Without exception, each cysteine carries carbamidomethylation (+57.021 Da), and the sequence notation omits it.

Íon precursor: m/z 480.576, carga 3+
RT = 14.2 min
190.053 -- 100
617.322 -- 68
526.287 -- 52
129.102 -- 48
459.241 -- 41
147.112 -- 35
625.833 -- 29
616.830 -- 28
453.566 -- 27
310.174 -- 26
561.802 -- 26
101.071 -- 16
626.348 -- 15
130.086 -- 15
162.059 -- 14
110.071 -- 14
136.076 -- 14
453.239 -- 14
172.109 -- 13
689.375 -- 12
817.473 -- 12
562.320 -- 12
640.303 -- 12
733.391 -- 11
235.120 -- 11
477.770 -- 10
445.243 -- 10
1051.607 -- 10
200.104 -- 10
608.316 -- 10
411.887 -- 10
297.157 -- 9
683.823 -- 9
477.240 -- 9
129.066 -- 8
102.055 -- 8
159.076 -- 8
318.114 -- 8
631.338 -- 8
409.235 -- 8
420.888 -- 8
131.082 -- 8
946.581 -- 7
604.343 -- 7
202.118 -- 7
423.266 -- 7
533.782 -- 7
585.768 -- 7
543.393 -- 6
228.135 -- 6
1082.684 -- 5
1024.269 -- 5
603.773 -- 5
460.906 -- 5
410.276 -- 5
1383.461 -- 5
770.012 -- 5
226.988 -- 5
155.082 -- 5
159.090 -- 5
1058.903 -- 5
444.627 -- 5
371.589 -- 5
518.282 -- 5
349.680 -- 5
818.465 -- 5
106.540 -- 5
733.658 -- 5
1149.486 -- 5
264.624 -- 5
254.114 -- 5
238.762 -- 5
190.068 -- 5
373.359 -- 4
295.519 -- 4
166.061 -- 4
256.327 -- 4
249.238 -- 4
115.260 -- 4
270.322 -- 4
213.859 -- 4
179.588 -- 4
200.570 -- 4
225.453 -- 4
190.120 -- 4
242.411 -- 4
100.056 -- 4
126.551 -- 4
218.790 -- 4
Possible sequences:
1) [+42.0106]-M[+15.9949]QAPHKEHLYK, firm
Elemental formula: C64H98N18O18S
Share of listed intensity explained: 60%
Cleavages seen: 9 of 10
Protein: Ras-related protein Rab-38 (RAB38, P57729)
Residues: 1-11
Taxon: Homo sapiens
Stretches of unproven order: E7-H8
Annotated peaks: Q immonium at 101.07, E immonium at 102.06, H immonium at 110.07, y1-H2O at 129.10, y1-NH3 at 130.09, Y immonium at 136.08, y1 at 147.11, a1 at 162.06, internal-QA-CO at 172.11, b1 at 190.05, internal-QA at 200.10, internal-PH at 235.12, b2-CH4SO at 254.11, internal-QAP at 297.16, y2 at 310.17, b2 at 318.11, y6^2 at 409.24, y3 at 423.27, precursor-CH4SO^3 at 459.24, y7^2 at 477.77, y8^2 at 526.29, y9^2 at 561.80, y10-H2O^2 at 616.83, y10-NH3^2 at 617.32, y10^2 at 625.83, y5 at 689.38

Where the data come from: Sample organism: Homo sapiens. Cleaved with trypsin. Fragmentation type: HCD.